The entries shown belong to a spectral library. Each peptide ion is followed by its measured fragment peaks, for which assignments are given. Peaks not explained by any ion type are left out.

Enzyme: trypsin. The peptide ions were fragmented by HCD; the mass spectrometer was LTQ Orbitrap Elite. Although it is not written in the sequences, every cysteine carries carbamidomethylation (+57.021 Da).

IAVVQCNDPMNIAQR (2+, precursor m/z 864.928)
829.434 = 100.00 = y7
185.128 = 51.36 = b2
1218.533 = 48.27 = y10
284.197 = 40.67 = b3
1346.594 = 39.27 = y11
175.119 = 24.12 = y1
1445.666 = 23.67 = y12
1058.506 = 18.60 = y9
374.214 = 17.81 = y3
1329.561 = 17.49 = y11-NH3
944.462 = 11.42 = y8
228.134 = 11.01 = VQ internal
157.133 = 8.78 = a2
664.798 = 8.43 = y11-H2O^2+
171.149 = 7.35 = VV-CO internal
601.341 = 7.11 = y5
487.298 = 6.09 = y4
199.144 = 5.58 = VV internal
812.409 = 5.36 = y7-NH3
303.177 = 5.26 = y2
383.266 = 4.64 = b4
101.071 = 4.50 = imm. Q
355.271 = 4.21 = a4
518.168 = 4.08 = QCND internal
1328.584 = 3.99 = y11-H2O
213.087 = 3.84 = DP internal
327.203 = 3.79 = VVQ internal
390.108 = 3.74 = CND internal
1041.485 = 3.57 = y9-NH3
270.182 = 3.45 = AVV internal
1544.729 = 3.38 = y13
157.108 = 3.33 = y1-H2O
171.113 = 3.20 = AV internal
Reliability: near certain, 99%

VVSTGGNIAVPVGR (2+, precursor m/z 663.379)
1127.616 = 100.00 = y12
428.262 = 83.50 = y4
598.367 = 66.11 = y6
171.149 = 65.97 = a2
939.537 = 51.51 = y10
199.144 = 35.52 = b2
1040.588 = 25.51 = y11
711.453 = 22.40 = y7
882.514 = 19.90 = y9
527.330 = 17.79 = y5
825.494 = 11.28 = y8
175.119 = 10.46 = y1
411.236 = 9.55 = y4-NH3
286.177 = 6.04 = b3
268.165 = 5.99 = b3-H2O
228.135 = 5.75 = NI internal
232.141 = 5.21 = y2
187.108 = 4.87 = VS internal
229.095 = 4.59 = GGN internal
1109.607 = 4.49 = y12-H2O
1110.584 = 4.45 = y12-NH3
161.091 = 4.11 = ST-CO internal
330.142 = 3.86 = TGGN internal
1226.685 = 3.85 = y13
728.394 = 3.74 = b8
314.183 = 3.53 = y3-NH3
171.077 = 3.40 = ST-H2O internal
369.214 = 3.24 = b4-H2O
200.140 = 3.11 = NI-CO internal
197.129 = 2.94 = VP internal
189.087 = 2.79 = ST internal
159.113 = 2.73 = VS-CO internal
615.306 = 2.56 = b7
342.177 = 2.52 = GGNI internal
Reliability: near certain, 99%

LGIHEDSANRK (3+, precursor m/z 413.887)
110.071 = 100.00 = imm. H
478.731 = 98.07 = y8^2+
129.102 = 77.56 = y1-H2O
563.784 = 50.00 = y10^2+
819.397 = 47.58 = y7
147.113 = 32.22 = y1
690.354 = 31.26 = y6
143.118 = 27.92 = a2
130.086 = 24.92 = y1-NH3
308.172 = 23.82 = GIH internal
575.327 = 21.26 = y5
267.109 = 16.36 = HE internal
417.258 = 12.74 = y3
470.220 = 12.08 = y8-NH3^2+
488.295 = 10.58 = y4
102.055 = 9.49 = imm. E
171.113 = 8.57 = b2
956.457 = 8.29 = y8
469.726 = 8.12 = y8-H2O^2+
239.115 = 7.60 = HE-CO internal
288.167 = 7.53 = y5^2+
251.151 = 7.00 = IH internal
437.216 = 6.98 = GIHE internal
319.490 = 6.96 = y8^3+
535.271 = 6.74 = y9^2+
554.779 = 6.69 = y10-H2O^2+
249.099 = 6.53 = HE-H2O internal
802.376 = 6.13 = y7-NH3
382.136 = 6.06 = HED internal
Reliability: near certain, 99%

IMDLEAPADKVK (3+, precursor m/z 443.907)
657.394 = 100.00 = y6
217.137 = 74.19 = a2
360.159 = 55.41 = b3
728.431 = 55.25 = y7
129.102 = 46.40 = y1-H2O
329.200 = 45.14 = y6^2+
412.219 = 38.44 = PADK internal
857.473 = 35.70 = y8
358.161 = 35.36 = DLE internal
511.288 = 33.21 = PADKV internal
560.341 = 28.76 = y5
104.053 = 25.41 = imm. M
147.113 = 24.47 = y1
102.055 = 18.64 = imm. E
130.087 = 17.11 = y1-NH3
284.124 = 16.65 = PAD internal
489.304 = 15.96 = y4
374.276 = 11.28 = y3
970.554 = 10.83 = y9
320.194 = 10.65 = y6-H2O^2+
429.197 = 9.42 = DLEA internal
1085.584 = 9.39 = y10
314.171 = 9.38 = LEA internal
489.199 = 9.00 = MDLE internal
246.181 = 8.26 = y2
414.234 = 7.39 = ADKV internal
473.243 = 6.92 = b4
839.461 = 6.28 = y8-H2O
Reliability: near certain, 99%

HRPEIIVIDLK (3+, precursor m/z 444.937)
260.197 = 100.00 = y2
633.347 = 97.07 = b5
147.113 = 90.14 = y1
746.431 = 83.30 = b6
129.102 = 75.59 = y1-H2O
373.719 = 61.57 = b6^2+
845.500 = 52.15 = b7
260.635 = 52.10 = b4^2+
130.086 = 49.71 = y1-NH3
520.263 = 48.44 = b4
423.253 = 38.96 = b7^2+
587.375 = 34.99 = y5
317.177 = 29.10 = b5^2+
328.188 = 25.37 = VID internal
488.308 = 24.18 = y4
185.165 = 20.85 = IV-CO internal
537.310 = 19.27 = b9^2+
1073.612 = 18.93 = b9
605.353 = 18.37 = a5
110.071 = 18.24 = imm. H
700.460 = 16.75 = y6
375.224 = 15.99 = y3
277.141 = 15.28 = b2-NH3
213.160 = 15.22 = IV internal
294.166 = 15.20 = b2
718.435 = 15.04 = a6
229.118 = 14.32 = ID internal
817.506 = 12.77 = a7
242.188 = 9.58 = y2-H2O
441.271 = 7.87 = IVID internal
201.124 = 7.86 = ID-CO internal
492.268 = 6.88 = a4
199.108 = 6.62 = PE-CO internal
598.370 = 6.50 = y10^2+
227.104 = 6.43 = PE internal
227.176 = 6.04 = II internal
199.181 = 5.58 = II-CO internal
101.108 = 5.14 = imm. K
438.934 = 4.62 = precursor-H2O^3+
102.055 = 3.97 = imm. E
470.294 = 3.89 = y4-H2O
Reliability: near certain, 99%

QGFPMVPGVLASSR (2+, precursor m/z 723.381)
786.447 = 100.00 = y8
1113.609 = 85.21 = y11
333.156 = 30.52 = b3
186.087 = 25.46 = b2
229.101 = 23.99 = PM internal
120.081 = 20.79 = imm. F
316.129 = 16.05 = b3-NH3
885.516 = 13.93 = y9
413.182 = 13.90 = b4-NH3
168.077 = 12.01 = b2-H2O
1016.555 = 11.08 = y10
328.169 = 8.85 = PMV internal
201.106 = 8.23 = PM-CO internal
714.376 = 7.57 = precursor-H2O^2+
315.145 = 7.45 = b3-H2O
393.727 = 5.52 = y8^2+
769.420 = 5.25 = y8-NH3
175.119 = 4.98 = y1
158.092 = 4.78 = a2
689.393 = 4.54 = y7
169.061 = 4.06 = b2-NH3
533.308 = 3.63 = y5
1260.680 = 3.50 = y12
101.071 = 2.89 = a1
1317.701 = 2.65 = y13
262.151 = 2.61 = y2
544.224 = 2.52 = b5-NH3
420.218 = 2.51 = y4
543.242 = 2.50 = b5-H2O
305.161 = 2.48 = a3
1096.587 = 2.39 = y11-NH3
475.241 = 2.11 = FPMV internal
768.435 = 2.09 = y8-H2O
245.128 = 1.89 = FP internal
376.168 = 1.84 = FPM internal
438.271 = 1.66 = PGVLA internal
349.182 = 1.65 = y3
430.210 = 1.61 = b4
581.311 = 1.45 = PMVPGV internal
642.309 = 1.44 = b6-H2O
1095.598 = 1.39 = y11-H2O
217.134 = 1.30 = FP-CO internal
213.160 = 1.28 = VL internal
367.233 = 1.26 = PGVL internal
561.250 = 1.21 = b5
557.308 = 1.20 = y11^2+
155.081 = 1.15 = PG internal
660.318 = 1.13 = b6
Reliability: near certain, 99%